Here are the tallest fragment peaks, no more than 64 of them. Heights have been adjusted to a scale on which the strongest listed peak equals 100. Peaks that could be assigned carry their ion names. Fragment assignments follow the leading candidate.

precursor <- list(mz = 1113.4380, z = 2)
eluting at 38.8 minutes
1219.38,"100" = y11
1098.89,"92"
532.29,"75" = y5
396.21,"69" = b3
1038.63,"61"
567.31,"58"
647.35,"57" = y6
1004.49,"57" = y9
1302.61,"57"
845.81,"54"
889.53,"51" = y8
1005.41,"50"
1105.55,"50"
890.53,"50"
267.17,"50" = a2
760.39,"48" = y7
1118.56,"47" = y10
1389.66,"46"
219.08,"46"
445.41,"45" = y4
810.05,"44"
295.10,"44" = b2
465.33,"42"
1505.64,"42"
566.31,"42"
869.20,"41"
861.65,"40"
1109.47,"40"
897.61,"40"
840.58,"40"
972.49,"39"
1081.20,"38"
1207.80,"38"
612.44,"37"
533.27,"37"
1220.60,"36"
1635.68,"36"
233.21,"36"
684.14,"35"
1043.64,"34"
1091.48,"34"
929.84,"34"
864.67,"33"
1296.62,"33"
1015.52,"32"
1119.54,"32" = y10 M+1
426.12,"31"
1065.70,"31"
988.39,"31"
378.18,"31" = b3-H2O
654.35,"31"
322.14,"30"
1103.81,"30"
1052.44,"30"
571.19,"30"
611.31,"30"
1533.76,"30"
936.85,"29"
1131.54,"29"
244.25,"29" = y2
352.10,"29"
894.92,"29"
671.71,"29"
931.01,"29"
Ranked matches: {"YMTMM[Oxidation]DSMTNDELDSSNPK": "low", "YMTMMDSM[Oxidation]TNDELDSSNPK": "very low", "YMTM[Oxidation]MDSMTNDELDSSNPK": "very low"}
The fragments leave the site open.
Neutral mass: 2224.861 Da

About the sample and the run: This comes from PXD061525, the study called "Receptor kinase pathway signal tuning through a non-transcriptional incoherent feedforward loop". Source species: Arabidopsis thaliana. Sample details: treatment: CLE45 peptide; material: roots; dose: 20 nM; time: 3 h treatment; extract: anti-GFP immunoprecipitate, gel lane 15-250 kDa. The enzyme used for digestion was trypsin. Which instrument? Orbitrap Fusion. Expect fragment mass errors of up to 0.5 m/z.